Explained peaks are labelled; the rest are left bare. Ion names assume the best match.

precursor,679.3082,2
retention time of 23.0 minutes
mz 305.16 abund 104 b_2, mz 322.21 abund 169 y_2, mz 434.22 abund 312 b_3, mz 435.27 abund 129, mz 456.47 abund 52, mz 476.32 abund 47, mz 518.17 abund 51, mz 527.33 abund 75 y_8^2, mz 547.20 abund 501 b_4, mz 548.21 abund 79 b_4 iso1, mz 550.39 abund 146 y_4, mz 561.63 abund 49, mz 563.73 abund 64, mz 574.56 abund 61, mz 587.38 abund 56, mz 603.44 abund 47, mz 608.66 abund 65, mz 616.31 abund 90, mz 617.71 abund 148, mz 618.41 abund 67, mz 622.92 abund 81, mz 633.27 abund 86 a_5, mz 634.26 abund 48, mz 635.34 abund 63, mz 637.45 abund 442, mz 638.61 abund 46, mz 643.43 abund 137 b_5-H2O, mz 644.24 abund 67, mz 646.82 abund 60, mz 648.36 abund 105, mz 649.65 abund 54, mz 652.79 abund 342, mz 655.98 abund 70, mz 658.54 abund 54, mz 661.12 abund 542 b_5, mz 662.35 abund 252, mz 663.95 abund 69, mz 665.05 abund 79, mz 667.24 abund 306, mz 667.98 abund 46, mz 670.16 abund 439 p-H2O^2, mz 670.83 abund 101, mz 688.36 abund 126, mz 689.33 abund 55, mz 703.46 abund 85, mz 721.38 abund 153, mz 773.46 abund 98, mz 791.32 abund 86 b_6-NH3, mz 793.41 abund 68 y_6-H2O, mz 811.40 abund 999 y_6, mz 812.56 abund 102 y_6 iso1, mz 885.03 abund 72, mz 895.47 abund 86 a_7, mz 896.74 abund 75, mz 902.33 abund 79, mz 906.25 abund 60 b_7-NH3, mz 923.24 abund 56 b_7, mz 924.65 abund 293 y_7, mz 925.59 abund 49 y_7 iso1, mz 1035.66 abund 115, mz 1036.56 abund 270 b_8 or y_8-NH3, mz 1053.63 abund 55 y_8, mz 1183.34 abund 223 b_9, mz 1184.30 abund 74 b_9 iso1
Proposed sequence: [Formyl]-FEELNM[Oxidation]DLFR
Match confidence: fairly high
Mods: formylation on the N-terminus and oxidation on M6
Formula: C60H88N14O20S
Theoretical neutral mass: 1356.6020 Da
Precursor mass error: -0.1 ppm
Explained intensity: 55%
Bond coverage: 8 of 9
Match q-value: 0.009
Neutral mass: 1356.602 Da
Residues the ladder does not order: F1-E2

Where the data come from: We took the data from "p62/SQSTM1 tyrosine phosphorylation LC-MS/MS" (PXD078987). The origin of the sample is Homo sapiens. Pervanadate-treated HEK293T lysates; anti-Flag (M2) immunoprecipitation of Flag-p62, SDS-PAGE, excision of p62 and upper-shifted phospho-Tyr bands, in-gel reduction, alkylation and trypsin digestion; LC-MS/MS on LTQ Orbitrap Elite. Conditions of this sample: strain: HEK293T; material: cells; genotype: Flag-p62 with kinase-dead Lck K273R overexpression; treatment: pervanadate; time: 24 h transfection, 20 min pervanadate; extract: anti-Flag immunoprecipitate, in-gel tryptic digest. The digestion used trypsin. Mass spectrometer: LTQ Orbitrap Elite. Fragmentation method: CID. Fragment masses are of low resolution, good to about 0.5 m/z.